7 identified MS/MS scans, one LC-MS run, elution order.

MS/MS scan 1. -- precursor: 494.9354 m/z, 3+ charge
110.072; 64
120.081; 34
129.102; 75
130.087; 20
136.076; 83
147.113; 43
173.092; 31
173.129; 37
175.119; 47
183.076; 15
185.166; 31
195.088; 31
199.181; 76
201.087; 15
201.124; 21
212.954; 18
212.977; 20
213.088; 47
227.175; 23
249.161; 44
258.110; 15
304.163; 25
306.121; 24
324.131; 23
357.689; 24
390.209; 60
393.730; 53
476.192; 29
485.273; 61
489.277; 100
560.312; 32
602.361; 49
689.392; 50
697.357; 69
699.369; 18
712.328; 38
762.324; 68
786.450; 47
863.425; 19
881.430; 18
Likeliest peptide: KVAADPDPSLVSQR
How sure: almost certain
Explained peaks:
y4+	489.28
b7+	697.36
b5+	485.27
y3+	390.21
y7++	393.73
y6+	689.39
y5+	602.36
y7+	786.45
y1+	175.12
b9-H2O+	863.43
b9+	881.43
AAD internal	258.11

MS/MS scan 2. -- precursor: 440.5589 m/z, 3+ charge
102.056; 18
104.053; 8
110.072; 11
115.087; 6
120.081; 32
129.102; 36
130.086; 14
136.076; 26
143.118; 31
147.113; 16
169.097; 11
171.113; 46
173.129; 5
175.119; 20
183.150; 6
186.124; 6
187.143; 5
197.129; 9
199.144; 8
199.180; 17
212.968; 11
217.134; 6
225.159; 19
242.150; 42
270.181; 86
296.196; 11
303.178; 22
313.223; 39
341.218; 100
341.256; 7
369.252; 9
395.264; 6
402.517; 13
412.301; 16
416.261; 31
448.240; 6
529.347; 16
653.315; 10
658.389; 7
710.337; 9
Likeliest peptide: GKTDMEEIIQR
How sure: almost certain
Explained peaks:
y3+	416.26
y2+	303.18
y1+	175.12
imm. E	102.06
y4+	529.35
b2-NH3+	169.10
imm. M	104.05
y5+	658.39
b2+	186.12

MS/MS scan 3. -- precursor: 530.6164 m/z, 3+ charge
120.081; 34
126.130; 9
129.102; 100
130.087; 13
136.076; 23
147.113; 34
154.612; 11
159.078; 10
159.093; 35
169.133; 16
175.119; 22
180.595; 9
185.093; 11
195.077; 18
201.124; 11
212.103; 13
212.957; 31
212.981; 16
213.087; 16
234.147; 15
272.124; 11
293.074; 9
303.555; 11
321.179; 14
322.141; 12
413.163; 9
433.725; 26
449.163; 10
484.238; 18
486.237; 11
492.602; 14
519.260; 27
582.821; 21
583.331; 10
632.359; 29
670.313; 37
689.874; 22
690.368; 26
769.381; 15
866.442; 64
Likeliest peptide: NPDVGLKPVWYSSK
How sure: almost certain
Explained peaks:
y1-H2O+	129.10
y7+	866.44
y5+	670.31
imm. W	159.09
y1+	147.11
y11++	632.36
y7++	433.73
imm. Y	136.08
y12++	689.87
y10++	582.82
y4+	484.24
b2-NH3+	195.08
PD internal	213.09
y6+	769.38
y2+	234.15
y3+	321.18
y13+++	492.60
y1-NH3+	130.09
b2+	212.10
PD-CO internal	185.09
DVG internal	272.12

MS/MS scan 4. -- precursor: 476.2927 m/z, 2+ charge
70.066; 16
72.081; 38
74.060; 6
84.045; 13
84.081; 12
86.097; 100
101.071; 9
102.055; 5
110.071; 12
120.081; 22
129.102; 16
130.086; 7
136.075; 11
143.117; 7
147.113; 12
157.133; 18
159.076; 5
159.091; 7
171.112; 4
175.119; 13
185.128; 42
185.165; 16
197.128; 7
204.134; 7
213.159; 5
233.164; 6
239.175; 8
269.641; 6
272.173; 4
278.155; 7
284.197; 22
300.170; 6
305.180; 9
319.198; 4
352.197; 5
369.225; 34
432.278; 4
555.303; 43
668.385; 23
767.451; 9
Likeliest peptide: LAVIWPPR
How sure: almost certain
Explained peaks:
imm. L/I	86.10
y4+	555.30
b2+	185.13
imm. V	72.08
y3+	369.23
y5+	668.39
b3+	284.20
a2+	157.13
VI-CO internal	185.17
imm. P	70.07
y1+	175.12
y6+	767.45
AV-CO internal	143.12
imm. W	159.09
y4++	278.16
IW internal	300.17
y4-NH3++	269.64
y3-NH3+	352.20
VI internal	213.16
y2+	272.17
AV internal	171.11

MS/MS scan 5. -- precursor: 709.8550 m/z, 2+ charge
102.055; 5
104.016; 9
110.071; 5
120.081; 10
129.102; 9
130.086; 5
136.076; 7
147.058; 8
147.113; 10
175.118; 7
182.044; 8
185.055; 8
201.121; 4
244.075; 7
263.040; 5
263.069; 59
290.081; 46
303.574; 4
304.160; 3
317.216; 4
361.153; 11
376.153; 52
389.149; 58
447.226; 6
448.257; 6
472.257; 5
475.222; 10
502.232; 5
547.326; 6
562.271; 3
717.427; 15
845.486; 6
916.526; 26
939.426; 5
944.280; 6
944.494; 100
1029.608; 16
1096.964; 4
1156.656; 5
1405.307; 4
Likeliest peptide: DM(+15.99)LVPTAIWSGGR
How sure: highly likely
Explained peaks:
y9+	944.49
b2+	263.07
b3+	376.15
b4+	475.22
y1+	175.12
a4+	447.23
y11+	1156.66
TAIW internal	472.26
y5+	562.27
Further peaks fit a co-eluting peptide: C(+71.04)DVIAQGIVMAVK (2+), giving y1+ 147.11, b2+ 290.08, y3+ 317.22, b3+ 389.15, y4+ 448.26, b4+ 502.23, y5+ 547.33, y7+ 717.43, y8+ 845.49, y9+ 916.53, y10+ 1029.61

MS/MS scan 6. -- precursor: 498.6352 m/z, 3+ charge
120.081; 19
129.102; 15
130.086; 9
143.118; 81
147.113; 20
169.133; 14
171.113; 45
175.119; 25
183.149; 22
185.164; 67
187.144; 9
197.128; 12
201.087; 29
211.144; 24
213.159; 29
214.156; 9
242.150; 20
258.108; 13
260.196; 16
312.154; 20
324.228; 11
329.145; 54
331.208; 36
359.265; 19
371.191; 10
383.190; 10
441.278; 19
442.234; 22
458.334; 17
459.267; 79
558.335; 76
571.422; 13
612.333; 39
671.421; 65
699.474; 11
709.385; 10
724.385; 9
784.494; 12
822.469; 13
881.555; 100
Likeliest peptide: VIAPVDEAQLVVLK
How sure: almost certain
Explained peaks:
a2+	185.16
EAQ internal	329.15
b2+	213.16
y1+	147.11
PVD internal	312.15
y3+	359.27
y8-H2O++	441.28
y4+	458.33
y2+	260.20
y1-H2O+	129.10
y5+	571.42
y6+	699.47
APVD internal	383.19
b7+	724.39
y1-NH3+	130.09
Further peaks fit a co-eluting peptide: AVAEQIPLLVQGVR (3+), giving b2+ 171.11, y1+ 175.12, b3+ 242.15, y3+ 331.21, b4+ 371.19, y4+ 459.27, y5+ 558.34, b6+ 612.33, y6+ 671.42, b7+ 709.39, b8+ 822.47, y8+ 881.56

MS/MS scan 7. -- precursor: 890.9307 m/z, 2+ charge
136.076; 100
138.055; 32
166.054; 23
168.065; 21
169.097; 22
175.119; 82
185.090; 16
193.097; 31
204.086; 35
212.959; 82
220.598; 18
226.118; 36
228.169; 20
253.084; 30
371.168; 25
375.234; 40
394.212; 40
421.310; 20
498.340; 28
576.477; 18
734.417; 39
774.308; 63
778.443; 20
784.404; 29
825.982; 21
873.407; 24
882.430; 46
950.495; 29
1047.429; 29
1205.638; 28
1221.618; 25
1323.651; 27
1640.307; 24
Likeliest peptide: (+42.01)-GDRSPFETDMLTLTR
How sure: highly likely
Explained peaks:
y1+	175.12
y6+	734.42
b9+	1047.43
y8+	950.50
y11+	1323.65
b3+	371.17

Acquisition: The specimen is from Bos taurus. Recorded for this sample: strain: German Holstein; material: kidney cortex and medulla; medium: total mixed ration, 15% crude protein. Protein cleavage by trypsin. The mass spectrometer was Q Exactive HF.